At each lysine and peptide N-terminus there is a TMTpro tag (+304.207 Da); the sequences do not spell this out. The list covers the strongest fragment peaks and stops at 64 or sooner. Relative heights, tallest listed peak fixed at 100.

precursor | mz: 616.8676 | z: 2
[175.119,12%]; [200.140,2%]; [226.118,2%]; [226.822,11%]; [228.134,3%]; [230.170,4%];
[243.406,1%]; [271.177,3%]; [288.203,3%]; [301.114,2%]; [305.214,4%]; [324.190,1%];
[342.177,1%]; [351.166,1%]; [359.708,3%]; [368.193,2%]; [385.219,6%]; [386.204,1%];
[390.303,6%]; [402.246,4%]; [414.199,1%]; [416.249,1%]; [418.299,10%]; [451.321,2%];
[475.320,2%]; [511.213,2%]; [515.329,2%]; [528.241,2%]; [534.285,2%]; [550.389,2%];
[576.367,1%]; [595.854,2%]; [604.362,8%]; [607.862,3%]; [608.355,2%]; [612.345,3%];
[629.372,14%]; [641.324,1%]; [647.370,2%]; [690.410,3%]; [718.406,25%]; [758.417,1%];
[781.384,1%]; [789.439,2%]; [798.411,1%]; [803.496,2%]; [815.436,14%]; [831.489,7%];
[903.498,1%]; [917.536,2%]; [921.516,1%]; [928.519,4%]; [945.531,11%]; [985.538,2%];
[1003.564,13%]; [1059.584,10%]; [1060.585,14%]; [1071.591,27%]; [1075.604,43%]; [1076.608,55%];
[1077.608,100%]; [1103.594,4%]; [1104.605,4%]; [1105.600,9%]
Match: IGENINIR [near certain, 99%]
Precursor mass error: -0.2 ppm | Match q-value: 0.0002 | Precursor neutral mass: 1231.721 Da | Stretches of unproven order: none
Annotated peaks:
* 175.12 = y1
* 271.18 = y2-17
* 288.20 = y2
* 301.11 = internal GEN
* 305.21 = cleaved tag
* 342.18 = internal NIN
* 385.22 = y3-17
* 390.30 = a1
* 402.25 = y3
* 414.20 = internal GENI
* 418.30 = b1
* 475.32 = b2
* 515.33 = y4
* 576.37 = a3
* 604.36 = b3
* 607.86 = prec-18^2
* 608.36 = prec-17^2
* 612.35 = y5-17
* 629.37 = y5
* 690.41 = a4
* 718.41 = b4
* 758.42 = y6
* 798.41 = y7-17
* 803.50 = a5
* 815.44 = y7
* 831.49 = b5
* 917.54 = a6
* 945.53 = b6

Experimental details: Digestion of the proteins employed trypsin. Instrument of acquisition: Orbitrap Fusion Lumos.